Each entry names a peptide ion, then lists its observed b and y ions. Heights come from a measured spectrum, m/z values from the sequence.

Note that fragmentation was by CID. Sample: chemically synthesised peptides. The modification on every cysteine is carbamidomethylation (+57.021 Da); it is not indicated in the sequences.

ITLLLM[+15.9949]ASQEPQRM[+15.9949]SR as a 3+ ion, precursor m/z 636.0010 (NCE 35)
205.097 <1> [y3(2+)] / 215.139 <69> [b2] / 262.151 <9> [y2] / 283.147 <17> [y4(2+)]
328.223 <46> [b3] / 347.177 <48> [y5(2+)] / 395.703 <37> [y6(2+)] / 409.186 <9> [y3]
441.307 <118> [b4] / 460.224 <125> [y7(2+)] / 524.254 <67> [y8(2+)] / 554.391 <72> [b5]
565.287 <113> [y4] / 567.770 <203> [y9(2+)] / 603.288 <242> [y10(2+)] / 676.806 <496> [y11(2+)]
693.346 <4> [y5] / 701.427 <84> [b6] / 733.348 <922> [y12(2+)] / 749.408 <14> [b13(2+)]
772.464 <26> [b7] / 789.890 <561> [y13(2+)] / 822.926 <390> [b14(2+)] / 846.432 <1000> [y14(2+)]
859.496 <23> [b8] / 866.442 <40> [b15(2+)] / 896.956 <232> [y15(2+)] / 987.554 <25> [b9]
1047.500 <5> [y8] / 1116.597 <23> [b10] / 1213.650 <2> [b11]

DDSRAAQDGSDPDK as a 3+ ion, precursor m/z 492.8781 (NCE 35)
147.113 <18> [y1] / 180.100 <16> [y3(2+)] / 231.061 <145> [b2] / 273.119 <46> [b5(2+)]
281.129 <24> [y5(2+)] / 308.638 <289> [b6(2+)] / 318.093 <73> [b3] / 359.193 <722> [y3]
367.154 <134> [y7(2+)] / 372.667 <969> [b7(2+)] / 430.181 <814> [b8(2+)] / 431.183 <490> [y8(2+)]
458.691 <379> [b9(2+)] / 466.701 <276> [y9(2+)] / 474.194 <596> [b4] / 474.219 <596> [y4]
502.207 <134> [b10(2+)] / 502.220 <134> [y10(2+)] / 545.231 <535> [b5] / 559.721 <630> [b11(2+)]
561.251 <322> [y5] / 580.271 <115> [y11(2+)] / 608.247 <297> [b12(2+)] / 616.269 <549> [b6]
618.273 <595> [y6] / 623.787 <1000> [y12(2+)] / 665.761 <257> [b13(2+)] / 681.300 <71> [y13(2+)]
733.300 <976> [y7] / 744.327 <209> [b7] / 859.354 <17> [b8] / 861.358 <64> [y8]
932.396 <8> [y9] / 1003.408 <21> [b10] / 1003.433 <21> [y10] / 1118.434 <3> [b11]

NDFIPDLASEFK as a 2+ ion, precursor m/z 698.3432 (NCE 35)
230.077 <25> [b2] / 294.181 <7> [y2] / 377.146 <427> [b3] / 405.206 <3> [y7(2+)]
423.224 <3> [y3] / 453.732 <7> [y8(2+)] / 490.230 <323> [b4] / 510.256 <22> [y4]
510.274 <22> [y9(2+)] / 581.293 <19> [y5] / 583.808 <7> [y10(2+)] / 587.282 <5> [b5]
641.322 <5> [y11(2+)] / 702.309 <1> [b6] / 809.404 <9> [y7] / 815.393 <9> [b7]
886.430 <16> [b8] / 906.457 <1000> [y8] / 973.463 <3> [b9] / 1019.541 <123> [y9]
1102.505 <5> [b10] / 1166.609 <61> [y10] / 1249.573 <6> [b11] / 1281.636 <1> [y11]

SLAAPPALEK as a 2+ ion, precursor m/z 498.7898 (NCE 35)
147.113 <5> [y1] / 201.123 <282> [b2] / 272.160 <310> [b3] / 276.155 <10> [y2]
279.168 <1> [y5(2+)] / 327.695 <78> [y6(2+)] / 343.198 <468> [b4] / 389.239 <5> [y3]
398.732 <109> [y8(2+)] / 440.250 <12> [b5] / 455.274 <16> [y9(2+)] / 460.277 <4> [y4]
537.303 <2> [b6] / 557.329 <12> [y5] / 608.340 <4> [b7] / 654.382 <1000> [y6]
721.424 <13> [b8] / 725.419 <274> [y7] / 796.456 <816> [y8] / 850.467 <19> [b9]
909.540 <1> [y9]

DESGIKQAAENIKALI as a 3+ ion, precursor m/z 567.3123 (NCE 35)
245.077 <95> [b2] / 245.186 <95> [y2] / 279.205 <1> [y5(2+)] / 316.223 <6> [y3]
332.109 <21> [b3] / 336.226 <17> [y6(2+)] / 379.688 <4> [b7(2+)] / 389.130 <12> [b4]
400.747 <24> [y7(2+)] / 415.206 <1> [b8(2+)] / 436.266 <15> [y8(2+)] / 444.318 <163> [y4]
471.785 <12> [y9(2+)] / 502.214 <81> [b5] / 515.246 <120> [b10(2+)] / 535.814 <8> [y10(2+)]
557.402 <61> [y5] / 656.403 <38> [y12(2+)] / 671.445 <165> [y6] / 684.914 <73> [y13(2+)]
692.857 <37> [b13(2+)] / 728.376 <557> [b14(2+)] / 728.430 <557> [y14(2+)] / 758.368 <19> [b7]
784.918 <1000> [b15(2+)] / 800.488 <110> [y7] / 829.405 <38> [b8] / 871.525 <21> [y8]
900.442 <49> [b9] / 942.562 <4> [y9] / 1029.485 <24> [b10] / 1070.620 <1> [y10]
1143.528 <8> [b11] / 1198.715 <1> [y11] / 1256.612 <13> [b12] / 1311.799 <1> [y12]
1368.821 <1> [y13]

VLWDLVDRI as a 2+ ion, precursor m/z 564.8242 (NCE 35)
213.160 <276> [b2] / 251.653 <1> [y4(2+)] / 288.203 <86> [y2] / 399.239 <124> [b3]
403.230 <324> [y3] / 458.748 <587> [y7(2+)] / 499.277 <937> [b8(2+)] / 502.298 <469> [y4]
514.266 <136> [b4] / 515.290 <86> [y8(2+)] / 615.382 <219> [y5] / 627.350 <264> [b5]
726.419 <185> [b6] / 730.409 <388> [y6] / 841.445 <50> [b7] / 916.489 <1000> [y7]
997.547 <224> [b8] / 1029.573 <24> [y8]

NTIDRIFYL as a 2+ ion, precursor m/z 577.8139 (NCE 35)
216.098 <81> [b2] / 295.165 <539> [y2] / 329.182 <50> [b3] / 356.213 <3> [y5(2+)]
357.201 <3> [b6(2+)] / 430.735 <26> [b7(2+)] / 442.234 <143> [y3] / 444.209 <25> [b4]
470.269 <34> [y7(2+)] / 512.267 <1000> [b8(2+)] / 520.792 <28> [y8(2+)] / 555.318 <150> [y4]
600.310 <52> [b5] / 711.419 <24> [y5] / 713.394 <236> [b6] / 826.446 <204> [y6]
860.462 <702> [b7] / 939.530 <225> [y7] / 1023.526 <148> [b8]